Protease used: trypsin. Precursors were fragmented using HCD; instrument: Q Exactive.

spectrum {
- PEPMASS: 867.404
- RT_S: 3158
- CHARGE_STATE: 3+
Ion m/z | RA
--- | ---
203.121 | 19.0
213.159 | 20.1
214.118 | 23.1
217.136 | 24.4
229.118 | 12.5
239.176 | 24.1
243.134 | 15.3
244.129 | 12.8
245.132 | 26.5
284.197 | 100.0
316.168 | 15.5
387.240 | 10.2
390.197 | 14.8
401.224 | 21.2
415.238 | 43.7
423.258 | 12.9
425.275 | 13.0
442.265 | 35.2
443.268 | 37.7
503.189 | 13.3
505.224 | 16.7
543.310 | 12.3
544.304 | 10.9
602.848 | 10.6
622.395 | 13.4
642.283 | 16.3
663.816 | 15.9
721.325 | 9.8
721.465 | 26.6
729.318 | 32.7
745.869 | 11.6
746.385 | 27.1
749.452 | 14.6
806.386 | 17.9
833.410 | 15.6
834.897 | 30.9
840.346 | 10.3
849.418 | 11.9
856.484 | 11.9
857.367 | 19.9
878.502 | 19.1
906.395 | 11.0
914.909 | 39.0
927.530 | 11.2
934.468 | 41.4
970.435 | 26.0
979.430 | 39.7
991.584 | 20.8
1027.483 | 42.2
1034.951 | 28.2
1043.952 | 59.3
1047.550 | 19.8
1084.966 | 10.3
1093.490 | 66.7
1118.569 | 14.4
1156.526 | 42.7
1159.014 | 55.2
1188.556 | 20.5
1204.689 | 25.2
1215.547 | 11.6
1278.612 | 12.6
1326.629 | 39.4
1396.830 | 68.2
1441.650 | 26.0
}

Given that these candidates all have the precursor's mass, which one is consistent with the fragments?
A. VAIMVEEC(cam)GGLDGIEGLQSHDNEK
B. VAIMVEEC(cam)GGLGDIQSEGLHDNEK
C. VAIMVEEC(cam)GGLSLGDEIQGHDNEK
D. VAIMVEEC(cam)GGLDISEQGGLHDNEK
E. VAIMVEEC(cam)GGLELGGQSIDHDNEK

It's A: VAIMVEEC(cam)GGLDGIEGLQSHDNEK. The counts of b and y ions that match are 21 for A, 16 for B, 15 for C, 17 for D and 15 for E.

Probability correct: 0.99
Ions assigned: 217.136: internal IM-CO, 229.118: internal VE, 243.134: internal IE, 245.132: internal IM, 284.197: b3, 316.168: internal AIM, 387.240: a4, 390.197: y3, 415.238: b4, 505.224: y4, 642.283: y5, 663.816: y12²⁺, 721.325: y13²⁺, 729.318: y6, 806.386: y15²⁺, 834.897: y16²⁺, 840.346: y7-NH3, 857.367: y7, 906.395: y17-NH3²⁺, 914.909: y17²⁺, 970.435: y18-H2O²⁺, 979.430: y18²⁺, 1027.483: y9, 1034.951: y19-H2O²⁺, 1043.952: y19²⁺, 1084.966: y20-NH3²⁺, 1093.490: y20²⁺, 1156.526: y10, 1159.014: y21²⁺, 1215.547: y22²⁺, 1326.629: y12, 1441.650: y13